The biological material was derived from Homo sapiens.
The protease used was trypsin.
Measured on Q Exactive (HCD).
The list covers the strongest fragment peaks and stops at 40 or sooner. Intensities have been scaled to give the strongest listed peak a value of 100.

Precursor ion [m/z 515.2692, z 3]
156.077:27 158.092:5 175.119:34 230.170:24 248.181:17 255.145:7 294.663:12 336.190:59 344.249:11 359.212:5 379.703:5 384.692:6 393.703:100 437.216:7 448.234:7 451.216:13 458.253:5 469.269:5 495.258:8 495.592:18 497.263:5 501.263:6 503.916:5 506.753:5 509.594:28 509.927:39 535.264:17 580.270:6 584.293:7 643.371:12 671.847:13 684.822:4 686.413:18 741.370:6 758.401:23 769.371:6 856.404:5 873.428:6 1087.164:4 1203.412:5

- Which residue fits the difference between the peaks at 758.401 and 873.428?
  The residue mass of aspartate (D) is 115.027, which matches the gap of 115.027.

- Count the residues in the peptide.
  It has 11 residues.

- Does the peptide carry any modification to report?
  Yes, this peptide carries a TMT 6/10/11-plex tag on the N-terminus.

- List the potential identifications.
  * (tmt)-RGAEDDRGPWR: confident

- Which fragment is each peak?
  158.092 = y1-NH3, 175.119 = y1, 230.170 = intact tag, 336.190 = y5++, 379.703 = b5++, 393.703 = y6++, 437.216 = b6++, 451.216 = y7++, 458.253 = y3, 497.263 = y4-H2O, 506.753 = b7-NH3++, 509.594 = precursor-NH3+++, 509.927 = precursor-NH3+++ 13C, 535.264 = b8-NH3++, 643.371 = b4, 741.370 = b5-NH3, 758.401 = b5, 769.371 = y6-NH3, 856.404 = b6-NH3, 873.428 = b6